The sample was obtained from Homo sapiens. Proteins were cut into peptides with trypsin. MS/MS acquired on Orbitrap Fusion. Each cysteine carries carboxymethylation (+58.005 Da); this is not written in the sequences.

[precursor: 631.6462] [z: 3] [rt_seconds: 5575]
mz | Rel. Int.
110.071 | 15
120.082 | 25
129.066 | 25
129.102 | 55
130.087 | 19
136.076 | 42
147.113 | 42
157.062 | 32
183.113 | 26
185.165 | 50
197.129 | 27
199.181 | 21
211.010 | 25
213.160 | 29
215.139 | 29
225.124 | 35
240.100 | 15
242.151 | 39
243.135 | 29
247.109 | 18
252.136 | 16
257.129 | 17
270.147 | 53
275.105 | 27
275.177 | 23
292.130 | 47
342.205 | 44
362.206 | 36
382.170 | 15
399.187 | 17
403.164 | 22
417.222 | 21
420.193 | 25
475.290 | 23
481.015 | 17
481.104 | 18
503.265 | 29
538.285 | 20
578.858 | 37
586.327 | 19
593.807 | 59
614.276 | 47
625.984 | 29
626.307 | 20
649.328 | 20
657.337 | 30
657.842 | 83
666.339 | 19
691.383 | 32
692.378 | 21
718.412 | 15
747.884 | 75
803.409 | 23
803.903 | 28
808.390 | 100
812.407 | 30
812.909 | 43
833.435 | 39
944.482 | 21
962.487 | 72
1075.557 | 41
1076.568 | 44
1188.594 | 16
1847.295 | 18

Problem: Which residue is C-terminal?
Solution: Lysine, i.e. K.

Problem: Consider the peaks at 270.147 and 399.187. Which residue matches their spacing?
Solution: A gap of 129.040 fits glutamate (E), residue mass 129.043.

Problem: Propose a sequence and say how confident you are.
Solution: (fo)-QLEYQQLEDDKLSQK
Estimated confidence: fairly confident, 85%
Next best: nothing close

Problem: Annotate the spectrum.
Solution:
657.842 y11-NH3^2
747.884 y12^2
962.487 y8
593.807 y10-NH3^2
129.102 y1-H2O
270.147 b2
292.130 int YQ
1076.568 y9 iso1
812.909 y13^2 iso1
136.076 imm Y
147.113 y1
1075.557 y9
833.435 y7
242.151 a2
362.206 y3
225.124 int LE-H2O
157.062 b1
657.337 y11-H2O^2
812.407 y13^2
243.135 int LE
215.139 int LE-CO
420.193 int YQQ
129.066 a1
475.290 y4
275.177 y2
417.222 y7^2
944.482 y8-H2O
538.285 y9^2
666.339 y11^2
130.087 y1-NH3
399.187 b3
252.136 b2-H2O
718.412 y6

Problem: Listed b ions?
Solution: b1, b2 and b3.

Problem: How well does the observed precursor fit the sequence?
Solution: Taking 631.6461 as the calculated m/z, the error equals +0.2 ppm.